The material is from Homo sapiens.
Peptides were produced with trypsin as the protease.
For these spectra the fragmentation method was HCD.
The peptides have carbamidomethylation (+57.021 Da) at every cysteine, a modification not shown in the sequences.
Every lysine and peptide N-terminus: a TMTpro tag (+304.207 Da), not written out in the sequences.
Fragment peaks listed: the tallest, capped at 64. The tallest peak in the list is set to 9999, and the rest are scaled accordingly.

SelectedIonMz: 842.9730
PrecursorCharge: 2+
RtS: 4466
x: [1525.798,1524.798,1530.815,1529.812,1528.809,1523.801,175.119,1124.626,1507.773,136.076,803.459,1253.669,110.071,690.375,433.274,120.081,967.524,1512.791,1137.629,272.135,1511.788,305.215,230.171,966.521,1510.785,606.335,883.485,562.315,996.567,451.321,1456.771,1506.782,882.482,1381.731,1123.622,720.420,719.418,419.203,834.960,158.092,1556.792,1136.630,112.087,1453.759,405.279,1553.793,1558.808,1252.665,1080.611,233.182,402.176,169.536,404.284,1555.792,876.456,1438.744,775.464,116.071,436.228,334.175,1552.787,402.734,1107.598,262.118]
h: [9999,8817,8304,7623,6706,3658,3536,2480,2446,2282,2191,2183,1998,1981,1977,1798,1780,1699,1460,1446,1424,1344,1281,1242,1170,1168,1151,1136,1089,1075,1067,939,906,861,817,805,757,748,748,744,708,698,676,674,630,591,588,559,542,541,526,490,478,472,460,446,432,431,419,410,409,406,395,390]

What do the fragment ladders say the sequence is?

The neutral mass is 1683.931 Da for the 2+ precursor at m/z 842.9730.

The y series is read from the C-terminus and starts from water plus a proton (19.018):
y1 175.119: +156.101 = R
y3 436.228: +261.109 = a gap that could be F + N
y5 606.335: +170.107 = a gap that could be A + V, or G + L/I
y6 719.418: +113.083 = L/I
y7 882.482: +163.064 = Y
y9 1123.622: +241.140 = a gap that could be L/I + Q
y10 1252.665: +129.043 = E
Last y ion to whole peptide (MH+): 432.27 = Q with the terminal +304.21

The b series is read from the N-terminus and starts from a proton (1.007):
b1 433.274: +432.267 = Q with the terminal +304.21
b2 562.315: +129.041 = E
b3 690.375: +128.060 = Q
b4 803.459: +113.084 = L/I
b5 966.521: +163.062 = Y
b7 1136.630: +170.109 = a gap that could be A + V, or G + L/I

Joining the ladders at b 1136.630 and y 606.335: 57.02 = G
Joining the ladders at b 1136.630 and y 436.228: 113.09 = L/I

Reading, N- to C-terminus: QEQLYLGL[gap 261.109]R (unresolved stretches are given as masses). L = Leu or Ile.

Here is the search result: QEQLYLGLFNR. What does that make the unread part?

FN weighs 261.111, for the gap of 261.109.
Calculated mass 1683.927 Da; observed 1683.931 Da.

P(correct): 99%
Fragment ions:
ion	m/z
y1	175.119
y3	436.228
y5	606.335
y6	719.418
y7	882.482
y9	1123.622
y10	1252.665
b1	433.274
b2	562.315
b3	690.375
b4	803.459
b5	966.521
b7	1136.630
y1-17	158.092
y2-17	272.135
y3-17	419.203
a1	405.279
a4	775.464
internal YLG	334.175
imm(R-17)	112.087
imm(F)	120.081
imm(Y)	136.076
cleaved tag	305.215